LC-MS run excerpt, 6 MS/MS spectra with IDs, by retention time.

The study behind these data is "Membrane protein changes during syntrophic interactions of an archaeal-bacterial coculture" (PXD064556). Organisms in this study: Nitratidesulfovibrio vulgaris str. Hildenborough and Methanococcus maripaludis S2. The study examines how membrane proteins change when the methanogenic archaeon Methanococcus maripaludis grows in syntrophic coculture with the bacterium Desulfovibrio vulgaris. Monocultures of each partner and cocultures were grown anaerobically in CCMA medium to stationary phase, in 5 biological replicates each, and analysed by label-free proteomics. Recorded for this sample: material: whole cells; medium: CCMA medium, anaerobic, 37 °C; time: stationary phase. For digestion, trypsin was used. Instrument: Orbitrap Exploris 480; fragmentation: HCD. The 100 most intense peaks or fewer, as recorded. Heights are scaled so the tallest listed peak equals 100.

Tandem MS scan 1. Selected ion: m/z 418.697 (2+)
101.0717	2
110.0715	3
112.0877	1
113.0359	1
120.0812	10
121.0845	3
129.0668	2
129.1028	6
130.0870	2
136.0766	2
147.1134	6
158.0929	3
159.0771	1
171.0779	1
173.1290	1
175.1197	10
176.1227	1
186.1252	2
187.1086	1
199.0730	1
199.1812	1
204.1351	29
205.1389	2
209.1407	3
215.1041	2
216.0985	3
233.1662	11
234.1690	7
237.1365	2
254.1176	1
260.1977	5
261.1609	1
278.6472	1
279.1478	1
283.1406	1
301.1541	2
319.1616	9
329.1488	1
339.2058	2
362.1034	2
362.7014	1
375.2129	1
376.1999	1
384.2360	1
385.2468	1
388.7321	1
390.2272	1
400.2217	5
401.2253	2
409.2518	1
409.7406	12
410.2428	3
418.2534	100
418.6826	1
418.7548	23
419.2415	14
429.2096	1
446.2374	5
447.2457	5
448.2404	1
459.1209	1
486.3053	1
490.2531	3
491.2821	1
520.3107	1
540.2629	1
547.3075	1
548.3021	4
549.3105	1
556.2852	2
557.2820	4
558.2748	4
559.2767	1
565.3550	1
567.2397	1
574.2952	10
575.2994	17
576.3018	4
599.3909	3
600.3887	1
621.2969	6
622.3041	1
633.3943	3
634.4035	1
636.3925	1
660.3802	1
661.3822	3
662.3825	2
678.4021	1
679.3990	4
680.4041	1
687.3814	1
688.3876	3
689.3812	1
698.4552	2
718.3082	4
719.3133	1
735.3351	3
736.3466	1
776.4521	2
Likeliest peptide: TNMDDIK
Certainty: 0.90
Mods: none
Protein match: Methyl-accepting chemotaxis protein, putative (DVU_3035, Q726S1)
Order taken from the database: none
Assigned peaks:
m/z 129.10: y1-H2O
m/z 130.09: y1-NH3
m/z 147.11: y1
m/z 199.07: b2-NH3
m/z 216.10: b2
m/z 260.20: y2
m/z 490.25: y4
m/z 621.30: y5
m/z 622.30: y5 13C
m/z 718.31: y6-NH3
m/z 719.31: y6-NH3 13C
m/z 735.34: y6

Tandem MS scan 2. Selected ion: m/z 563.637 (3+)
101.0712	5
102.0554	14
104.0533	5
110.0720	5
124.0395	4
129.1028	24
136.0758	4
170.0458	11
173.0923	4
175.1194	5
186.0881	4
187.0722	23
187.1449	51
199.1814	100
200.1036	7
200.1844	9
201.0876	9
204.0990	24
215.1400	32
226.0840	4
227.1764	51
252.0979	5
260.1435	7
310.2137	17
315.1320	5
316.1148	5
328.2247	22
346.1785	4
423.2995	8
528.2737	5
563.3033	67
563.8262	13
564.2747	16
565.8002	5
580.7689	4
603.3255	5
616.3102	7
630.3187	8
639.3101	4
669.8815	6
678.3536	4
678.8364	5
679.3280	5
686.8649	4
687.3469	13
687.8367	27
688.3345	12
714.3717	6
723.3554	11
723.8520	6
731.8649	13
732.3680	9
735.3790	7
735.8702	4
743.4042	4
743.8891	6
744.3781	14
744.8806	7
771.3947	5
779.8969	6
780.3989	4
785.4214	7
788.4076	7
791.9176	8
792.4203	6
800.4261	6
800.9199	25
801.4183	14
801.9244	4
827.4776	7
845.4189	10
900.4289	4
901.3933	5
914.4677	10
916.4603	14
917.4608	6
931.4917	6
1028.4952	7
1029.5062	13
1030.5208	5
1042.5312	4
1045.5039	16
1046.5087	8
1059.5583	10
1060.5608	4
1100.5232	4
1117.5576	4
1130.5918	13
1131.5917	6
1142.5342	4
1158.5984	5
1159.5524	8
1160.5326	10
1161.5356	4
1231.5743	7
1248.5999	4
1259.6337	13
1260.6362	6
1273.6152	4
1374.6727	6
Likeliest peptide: ILTIMKEKEAQAENA
Certainty: 0.99
Mods: none
Protein match: Large ribosomal subunit protein uL29 (rpl29, Q6LXE6)
Order taken from the database: K6-E13
Assigned peaks:
m/z 101.07: Imm-Q
m/z 102.06: Imm-E
m/z 104.05: Imm-M
m/z 186.09: y2-H2O
m/z 187.07: y2-NH3
m/z 199.18: a2
m/z 200.18: a2 13C
m/z 204.10: y2
m/z 227.18: b2
m/z 310.21: b3-H2O
m/z 315.13: y3-H2O
m/z 316.11: y3-NH3
m/z 328.22: b3
m/z 346.18: internal TIM
m/z 423.30: b4-H2O
m/z 669.88: b12-H2O^2
m/z 723.36: y13-NH3^2
m/z 723.85: y13-NH3^2 13C
m/z 731.86: y13^2
m/z 732.37: y13^2 13C
m/z 743.40: b13^2
m/z 779.90: y14-NH3^2
m/z 780.40: y14-NH3^2 13C
m/z 788.41: y14^2
m/z 791.92: b14-NH3^2
m/z 792.42: b14-NH3^2 13C
m/z 800.43: b14^2
m/z 1100.52: y10-NH3
m/z 1117.56: y10
m/z 1231.57: y11-NH3
m/z 1248.60: y11

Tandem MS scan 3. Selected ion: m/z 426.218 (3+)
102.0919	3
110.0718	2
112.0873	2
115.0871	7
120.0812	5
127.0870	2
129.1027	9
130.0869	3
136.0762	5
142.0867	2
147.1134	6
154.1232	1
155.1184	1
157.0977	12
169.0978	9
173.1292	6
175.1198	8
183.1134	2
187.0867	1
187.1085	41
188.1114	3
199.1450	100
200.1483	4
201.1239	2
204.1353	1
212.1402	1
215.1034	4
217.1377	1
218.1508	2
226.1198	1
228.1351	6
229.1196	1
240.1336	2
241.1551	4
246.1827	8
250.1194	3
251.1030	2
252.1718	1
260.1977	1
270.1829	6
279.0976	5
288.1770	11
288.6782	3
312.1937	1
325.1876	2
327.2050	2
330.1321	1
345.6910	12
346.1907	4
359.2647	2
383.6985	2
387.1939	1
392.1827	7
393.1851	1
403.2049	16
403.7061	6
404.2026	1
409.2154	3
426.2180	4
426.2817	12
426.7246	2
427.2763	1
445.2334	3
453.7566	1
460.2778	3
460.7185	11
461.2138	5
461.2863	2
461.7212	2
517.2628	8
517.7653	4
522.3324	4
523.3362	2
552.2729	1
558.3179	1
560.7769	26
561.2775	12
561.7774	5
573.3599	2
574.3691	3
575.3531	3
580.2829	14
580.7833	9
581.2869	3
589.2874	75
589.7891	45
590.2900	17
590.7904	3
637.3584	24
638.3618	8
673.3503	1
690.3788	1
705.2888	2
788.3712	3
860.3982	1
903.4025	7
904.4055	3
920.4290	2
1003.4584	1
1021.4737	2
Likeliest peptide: VGSIDDDIMRR
Certainty: 0.99
Mods: none
Protein match: Radical SAM domain protein (DVU_1432, Q72C52)
Order taken from the database: I8-R10
Assigned peaks:
m/z 112.09: Imm-R-NH3
m/z 129.10: a2
m/z 157.10: b2
m/z 173.13: internal SI-CO
m/z 175.12: y1
m/z 183.11: internal SI-H2O
m/z 201.12: internal SI
m/z 226.12: b3-H2O
m/z 229.12: internal ID
m/z 288.18: y4^2
m/z 288.68: y4^2 13C
m/z 345.69: y5^2
m/z 346.19: y5^2 13C
m/z 403.20: y6^2
m/z 403.71: y6^2 13C
m/z 426.22: p^3
m/z 445.23: y3-NH3
m/z 460.72: y7^2
m/z 517.26: y8^2
m/z 517.77: y8^2 13C
m/z 558.32: y4-NH3
m/z 560.78: y9^2
m/z 561.28: y9^2 13C
m/z 561.78: y9^2 13C2
m/z 575.35: y4
m/z 580.28: y10-H2O^2
m/z 580.78: y10-H2O^2 13C
m/z 581.29: y10-H2O^2 13C2
m/z 589.29: y10^2
m/z 589.79: y10^2 13C
m/z 590.29: y10^2 13C2
m/z 590.79: y10^2 13C3
m/z 673.35: y5-NH3
m/z 690.38: y5
m/z 788.37: y6-NH3
m/z 903.40: y7-NH3
m/z 904.41: y7-NH3 13C
m/z 920.43: y7

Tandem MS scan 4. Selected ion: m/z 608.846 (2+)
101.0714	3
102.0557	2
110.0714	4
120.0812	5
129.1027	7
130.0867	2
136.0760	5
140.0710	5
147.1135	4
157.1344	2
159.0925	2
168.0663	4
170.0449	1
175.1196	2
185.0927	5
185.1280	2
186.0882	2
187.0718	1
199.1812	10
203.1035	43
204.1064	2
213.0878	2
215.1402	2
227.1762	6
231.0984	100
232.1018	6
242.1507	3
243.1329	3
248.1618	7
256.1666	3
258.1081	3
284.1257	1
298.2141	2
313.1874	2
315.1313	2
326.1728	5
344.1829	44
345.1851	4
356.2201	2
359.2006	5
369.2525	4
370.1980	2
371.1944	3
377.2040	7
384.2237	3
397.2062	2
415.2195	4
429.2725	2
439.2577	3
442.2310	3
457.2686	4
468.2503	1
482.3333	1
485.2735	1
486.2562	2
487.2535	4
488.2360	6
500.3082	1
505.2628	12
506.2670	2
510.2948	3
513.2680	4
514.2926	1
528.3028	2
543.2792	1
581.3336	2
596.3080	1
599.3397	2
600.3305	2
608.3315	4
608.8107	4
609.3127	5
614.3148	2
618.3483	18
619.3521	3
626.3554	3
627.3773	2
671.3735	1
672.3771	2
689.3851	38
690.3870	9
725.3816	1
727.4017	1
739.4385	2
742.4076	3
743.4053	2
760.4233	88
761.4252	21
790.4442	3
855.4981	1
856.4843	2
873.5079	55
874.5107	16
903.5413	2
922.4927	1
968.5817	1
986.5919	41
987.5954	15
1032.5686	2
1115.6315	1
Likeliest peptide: TELLAALQETK
Certainty: 0.99
Mods: none
Protein match: Nickel transport complex, NikM subunit, transmembrane (DVU_2769, Q727T5)
Order taken from the database: none
Assigned peaks:
m/z 101.07: Imm-Q
m/z 102.06: Imm-E
m/z 129.10: y1-H2O
m/z 130.09: y1-NH3
m/z 147.11: y1
m/z 157.13: internal LA-CO
m/z 185.13: internal LA
m/z 199.18: internal LL-CO
m/z 203.10: a2
m/z 204.11: a2 13C
m/z 213.09: b2-H2O
m/z 215.14: internal EL-CO
m/z 227.18: internal LL
m/z 231.10: b2
m/z 232.10: b2 13C
m/z 242.15: internal LQ
m/z 243.13: internal EL
m/z 248.16: y2
m/z 256.17: internal LAA
m/z 258.11: internal QE
m/z 298.21: internal LLA
m/z 313.19: internal ALQ
m/z 326.17: b3-H2O
m/z 344.18: b3
m/z 345.19: b3 13C
m/z 356.22: internal ELL
m/z 369.25: internal LLAA
m/z 371.19: internal LQE
m/z 377.20: y3
m/z 384.22: internal AALQ
m/z 429.27: a4
m/z 439.26: b4-H2O
m/z 442.23: internal ALQE
m/z 457.27: b4
m/z 487.25: y4-H2O
m/z 488.24: y4-NH3
m/z 500.31: a5
m/z 505.26: y4
m/z 506.27: y4 13C
m/z 510.29: b5-H2O
m/z 528.30: b5
m/z 581.33: b6-H2O
m/z 599.34: b6
m/z 600.33: p-NH3^2
m/z 618.35: y5
m/z 619.35: y5 13C
m/z 671.37: y6-H2O
m/z 689.39: y6
m/z 690.39: y6 13C
m/z 742.41: y7-H2O
m/z 743.41: y7-H2O 13C
m/z 760.42: y7
m/z 761.43: y7 13C
m/z 855.50: y8-H2O
m/z 856.48: y8-NH3
m/z 873.51: y8
m/z 874.51: y8 13C
m/z 968.58: y9-H2O
m/z 986.59: y9
m/z 987.60: y9 13C
m/z 1115.63: y10

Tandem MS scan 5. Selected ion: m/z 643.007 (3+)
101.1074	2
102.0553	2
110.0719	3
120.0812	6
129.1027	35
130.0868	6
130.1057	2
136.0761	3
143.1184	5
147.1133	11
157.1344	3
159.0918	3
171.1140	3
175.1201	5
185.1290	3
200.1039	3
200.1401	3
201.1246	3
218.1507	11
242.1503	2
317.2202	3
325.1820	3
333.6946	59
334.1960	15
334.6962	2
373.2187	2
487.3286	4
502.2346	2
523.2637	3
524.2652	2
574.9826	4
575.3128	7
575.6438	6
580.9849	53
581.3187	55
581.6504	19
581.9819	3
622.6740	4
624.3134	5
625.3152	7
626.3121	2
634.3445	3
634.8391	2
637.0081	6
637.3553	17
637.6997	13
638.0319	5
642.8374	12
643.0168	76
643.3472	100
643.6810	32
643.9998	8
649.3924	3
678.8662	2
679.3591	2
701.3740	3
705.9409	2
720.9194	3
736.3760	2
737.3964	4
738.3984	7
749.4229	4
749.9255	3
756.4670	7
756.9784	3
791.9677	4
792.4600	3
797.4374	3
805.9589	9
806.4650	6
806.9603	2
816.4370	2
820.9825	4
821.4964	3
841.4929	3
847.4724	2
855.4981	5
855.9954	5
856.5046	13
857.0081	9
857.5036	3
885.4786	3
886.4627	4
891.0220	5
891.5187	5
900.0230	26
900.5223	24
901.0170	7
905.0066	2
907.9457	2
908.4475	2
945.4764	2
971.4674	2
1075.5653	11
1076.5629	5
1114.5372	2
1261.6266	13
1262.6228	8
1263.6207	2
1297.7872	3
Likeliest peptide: ADLRDMLAFLDHRPTR
Certainty: 0.90
Mods: none
Protein match: Porphobilinogen deaminase (hemC, Q72AV0)
Order taken from the database: A1-D2, L3-R4, M6-A8, F9-D11, H12-R13, P14-T15
Assigned peaks:
m/z 110.07: Imm-H
m/z 120.08: Imm-F
m/z 175.12: y1
m/z 325.18: y5-NH3^2
m/z 333.69: y5^2
m/z 334.20: y5^2 13C
m/z 334.70: y5^2 13C2
m/z 373.22: y3
m/z 580.98: y14^3
m/z 581.32: y14^3 13C
m/z 581.65: y14^3 13C2
m/z 581.98: y14^3 13C3
m/z 637.01: p-H2O^3
m/z 678.87: y11^2
m/z 736.38: y12^2
m/z 886.46: b8
m/z 1261.63: b11
m/z 1262.62: b11 13C
m/z 1263.62: b11 13C2

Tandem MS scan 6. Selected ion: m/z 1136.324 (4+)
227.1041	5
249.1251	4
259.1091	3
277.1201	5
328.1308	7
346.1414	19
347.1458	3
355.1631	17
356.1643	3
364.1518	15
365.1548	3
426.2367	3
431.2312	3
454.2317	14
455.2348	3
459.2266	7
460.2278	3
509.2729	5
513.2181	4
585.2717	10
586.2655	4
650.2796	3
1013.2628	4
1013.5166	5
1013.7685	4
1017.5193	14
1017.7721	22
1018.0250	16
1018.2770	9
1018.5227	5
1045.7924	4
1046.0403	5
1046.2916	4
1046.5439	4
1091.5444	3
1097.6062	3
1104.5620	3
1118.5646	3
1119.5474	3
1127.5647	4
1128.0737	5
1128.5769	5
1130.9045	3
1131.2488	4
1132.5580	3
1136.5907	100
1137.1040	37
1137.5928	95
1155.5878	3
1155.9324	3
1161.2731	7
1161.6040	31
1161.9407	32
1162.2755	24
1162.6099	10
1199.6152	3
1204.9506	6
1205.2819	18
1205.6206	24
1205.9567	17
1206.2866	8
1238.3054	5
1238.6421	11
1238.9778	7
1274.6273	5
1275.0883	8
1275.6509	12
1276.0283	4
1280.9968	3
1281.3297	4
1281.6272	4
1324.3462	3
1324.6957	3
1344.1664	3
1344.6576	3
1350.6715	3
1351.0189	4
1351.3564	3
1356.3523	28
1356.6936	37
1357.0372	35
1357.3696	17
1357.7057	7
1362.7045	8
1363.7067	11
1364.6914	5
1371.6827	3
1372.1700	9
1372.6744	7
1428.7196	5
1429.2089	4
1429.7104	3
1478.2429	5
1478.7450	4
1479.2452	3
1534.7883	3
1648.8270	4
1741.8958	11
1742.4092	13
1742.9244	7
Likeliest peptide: EFSLPEQVMPLGFIVIGHPAQELKPQDRYDESKIHHNGW
Certainty: 0.90
Mods: none
Protein match: Nitroreductase family protein (DVU_2422, Q729C9)
Order taken from the database: E1-F2, L4-V8, P10-I16, G17-H18, P19-I34, H36-W39
Assigned peaks:
m/z 249.13: a2
m/z 259.11: b2-H2O
m/z 277.12: b2
m/z 346.14: b3-H2O
m/z 347.15: b3-H2O 13C
m/z 364.15: b3
m/z 365.15: b3 13C
m/z 459.23: b4-H2O
m/z 460.23: b4-H2O 13C
m/z 513.22: y4
m/z 650.28: y5
m/z 1161.27: y30^3
m/z 1204.95: y31^3
m/z 1205.28: y31^3 13C
m/z 1205.62: y31^3 13C2
m/z 1205.96: y31^3 13C3
m/z 1274.63: y21^2
m/z 1371.68: y23^2